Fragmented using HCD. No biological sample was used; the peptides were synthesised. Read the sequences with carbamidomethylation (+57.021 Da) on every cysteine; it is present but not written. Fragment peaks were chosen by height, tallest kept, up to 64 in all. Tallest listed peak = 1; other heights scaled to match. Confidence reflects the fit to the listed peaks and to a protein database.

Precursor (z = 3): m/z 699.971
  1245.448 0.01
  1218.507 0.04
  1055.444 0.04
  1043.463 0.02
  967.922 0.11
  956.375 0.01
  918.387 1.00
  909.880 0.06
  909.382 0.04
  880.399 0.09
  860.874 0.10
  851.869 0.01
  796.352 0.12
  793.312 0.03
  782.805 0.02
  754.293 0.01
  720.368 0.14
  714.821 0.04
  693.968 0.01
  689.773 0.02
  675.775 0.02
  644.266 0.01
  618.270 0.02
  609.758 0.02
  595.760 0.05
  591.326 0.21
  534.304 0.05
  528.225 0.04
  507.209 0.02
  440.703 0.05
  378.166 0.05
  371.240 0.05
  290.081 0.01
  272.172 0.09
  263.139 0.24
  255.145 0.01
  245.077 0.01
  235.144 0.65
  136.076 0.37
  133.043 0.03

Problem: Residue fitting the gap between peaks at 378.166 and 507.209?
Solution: The spacing comes out at 129.043. That corresponds to glutamate (E), residue mass 129.043.

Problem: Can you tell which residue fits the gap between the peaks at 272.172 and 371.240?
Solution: Spacing 99.068 -> valine (V), residue mass 99.068.

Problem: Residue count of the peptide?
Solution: 16 residues long.

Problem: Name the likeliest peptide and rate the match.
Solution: YVDEYRNDYCEGYVPR
Confidence: very strong, 99%
Runners-up: none close

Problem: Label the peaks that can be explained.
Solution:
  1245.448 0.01 [?]
  1218.507 0.04 [b9]
  1055.444 0.04 [b8]
  1043.463 0.02 [y8]
  967.922 0.11 [y15(2+)]
  956.375 0.01 [?]
  918.387 1.00 [y14(2+)]
  909.880 0.06 [y14-NH3(2+)]
  909.382 0.04 [y14-H2O(2+)]
  880.399 0.09 [y7]
  860.874 0.10 [y13(2+)]
  851.869 0.01 [y13-H2O(2+)]
  796.352 0.12 [y12(2+)]
  793.312 0.03 [?]
  782.805 0.02 [b12(2+)]
  754.293 0.01 [b11(2+)]
  720.368 0.14 [y6]
  714.821 0.04 [y11(2+)]
  693.968 0.01 [precursor-H2O(3+)]
  689.773 0.02 [b10(2+)]
  675.775 0.02 [?]
  644.266 0.01 [?]
  618.270 0.02 [?]
  609.758 0.02 [b9(2+)]
  595.760 0.05 [?]
  591.326 0.21 [y5]
  534.304 0.05 [y4]
  528.225 0.04 [b8(2+)]
  507.209 0.02 [b4]
  440.703 0.05 [y7(2+)]
  378.166 0.05 [b3]
  371.240 0.05 [y3]
  290.081 0.01 [internal CE]
  272.172 0.09 [y2]
  263.139 0.24 [b2]
  255.145 0.01 [y2-NH3]
  245.077 0.01 [internal DE]
  235.144 0.65 [a2]
  136.076 0.37 [Imm-Y]
  133.043 0.03 [Imm-C(cam)]

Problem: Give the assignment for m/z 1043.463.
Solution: Peak m/z 1043.463 -> y8: the last 8 residues (YCEGYVPR), charge 1+.

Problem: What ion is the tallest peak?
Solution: m/z 918.387: y14(2+), the last 14 residues (DEYRNDYCEGYVPR), charge 2+.

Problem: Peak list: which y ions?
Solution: y2, y3, y4, y5, y6, y7, y8, y11, y12, y13, y14 and y15.

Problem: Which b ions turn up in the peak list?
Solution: b2, b3, b4, b8, b9, b10, b11 and b12.